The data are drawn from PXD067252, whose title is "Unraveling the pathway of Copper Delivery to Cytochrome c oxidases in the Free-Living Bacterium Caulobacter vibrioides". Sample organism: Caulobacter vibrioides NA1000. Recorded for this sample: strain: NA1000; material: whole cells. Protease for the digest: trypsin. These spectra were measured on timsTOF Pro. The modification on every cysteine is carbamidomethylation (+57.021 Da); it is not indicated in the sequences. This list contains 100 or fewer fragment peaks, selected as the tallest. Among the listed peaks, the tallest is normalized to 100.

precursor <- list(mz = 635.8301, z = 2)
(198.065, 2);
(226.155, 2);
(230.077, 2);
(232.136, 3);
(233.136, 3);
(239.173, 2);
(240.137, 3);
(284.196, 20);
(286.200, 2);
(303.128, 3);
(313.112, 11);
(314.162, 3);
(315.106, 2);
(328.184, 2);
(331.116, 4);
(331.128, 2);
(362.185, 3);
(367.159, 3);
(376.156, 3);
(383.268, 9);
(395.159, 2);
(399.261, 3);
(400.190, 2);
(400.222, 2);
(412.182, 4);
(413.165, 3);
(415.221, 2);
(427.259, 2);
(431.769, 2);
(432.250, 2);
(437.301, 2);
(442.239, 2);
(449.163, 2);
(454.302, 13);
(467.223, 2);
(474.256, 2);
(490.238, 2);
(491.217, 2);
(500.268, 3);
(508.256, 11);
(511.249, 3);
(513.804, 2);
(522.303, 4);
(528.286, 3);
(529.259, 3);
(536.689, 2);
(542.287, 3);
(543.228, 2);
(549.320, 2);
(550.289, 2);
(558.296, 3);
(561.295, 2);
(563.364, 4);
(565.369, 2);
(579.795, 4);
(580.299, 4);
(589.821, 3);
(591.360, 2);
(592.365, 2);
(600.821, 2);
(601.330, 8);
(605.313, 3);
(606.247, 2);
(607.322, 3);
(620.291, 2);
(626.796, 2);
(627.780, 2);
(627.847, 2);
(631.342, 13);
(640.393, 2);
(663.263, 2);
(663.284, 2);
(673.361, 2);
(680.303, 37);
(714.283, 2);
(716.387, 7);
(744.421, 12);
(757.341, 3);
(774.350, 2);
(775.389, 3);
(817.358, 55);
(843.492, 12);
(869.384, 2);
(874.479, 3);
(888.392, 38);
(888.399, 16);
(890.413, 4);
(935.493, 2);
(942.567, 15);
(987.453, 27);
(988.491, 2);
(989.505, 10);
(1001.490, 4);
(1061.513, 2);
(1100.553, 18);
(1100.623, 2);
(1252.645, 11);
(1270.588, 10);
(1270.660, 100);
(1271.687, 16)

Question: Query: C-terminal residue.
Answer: Arginine (R)

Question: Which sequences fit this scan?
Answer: AVIVAHGDFEGR
Certainty: high
Runners-up: none

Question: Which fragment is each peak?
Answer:
* 1270.660 = p
* 817.358 = y7
* 680.303 = y6
* 987.453 = y9
* 284.196 = b3
* 1100.553 = y10
* 888.399 = y8
* 454.302 = b5
* 508.256 = y4
* 383.268 = b4
* 563.364 = a6
* 511.249 = b10-H2O²⁺
* 606.247 = y5-NH3
* 663.263 = y6-NH3
* 491.217 = y4-NH3
* 490.238 = y4-H2O
* 591.360 = b6

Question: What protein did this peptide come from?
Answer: tRNA threonylcarbamoyladenosine biosynthesis protein TsaE (CCNA_03648, A0A0H3CDN3), residues 133 to 144.

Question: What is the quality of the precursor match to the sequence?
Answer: Against the calculated m/z of 635.8306, the error is -0.7 ppm.

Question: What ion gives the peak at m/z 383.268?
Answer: That's b4 at m/z 383.268, in other words the first 4 residues (AVIV), charge 1+.